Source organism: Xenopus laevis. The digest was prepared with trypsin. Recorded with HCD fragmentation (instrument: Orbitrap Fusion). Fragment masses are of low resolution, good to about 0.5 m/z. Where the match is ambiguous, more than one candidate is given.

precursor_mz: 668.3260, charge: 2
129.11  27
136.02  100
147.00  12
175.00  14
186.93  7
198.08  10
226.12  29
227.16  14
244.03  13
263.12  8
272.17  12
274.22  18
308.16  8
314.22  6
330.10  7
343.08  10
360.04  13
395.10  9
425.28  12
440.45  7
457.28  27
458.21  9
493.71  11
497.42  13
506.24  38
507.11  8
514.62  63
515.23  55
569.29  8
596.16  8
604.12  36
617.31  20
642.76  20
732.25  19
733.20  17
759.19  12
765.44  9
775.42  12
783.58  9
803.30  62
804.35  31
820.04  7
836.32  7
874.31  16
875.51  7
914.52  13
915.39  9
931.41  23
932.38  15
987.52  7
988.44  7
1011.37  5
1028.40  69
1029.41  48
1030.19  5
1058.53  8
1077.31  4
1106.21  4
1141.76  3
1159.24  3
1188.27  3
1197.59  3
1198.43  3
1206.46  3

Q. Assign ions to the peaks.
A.
y1: 175.00
y2: 272.17
y3: 343.08
y4: 457.28
y7: 803.30
y8: 931.41
y9: 1028.40
y9^2+: 514.62
y10^2+: 596.16
b3: 308.16
y9-17: 1011.37
b6 or y5: 604.12
y6 or b7: 732.25
Imm-Y: 136.02
y4 M+1: 458.21
y7 M+1: 804.35
y8 M+1: 932.38
y9 M+1: 1029.41

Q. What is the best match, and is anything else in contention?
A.
1) SGYPQAQFNAPR: 99%

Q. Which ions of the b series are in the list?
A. b3.

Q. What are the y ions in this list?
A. y1, y2, y3, y4, y7, y8, y9 and y10.

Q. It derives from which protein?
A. Cell cycle associated protein 1 S homeolog isoform X1 (caprin1.S, A0A8J0V3B9), residues 631 to 642 (not unique: other genes encoding it, 4).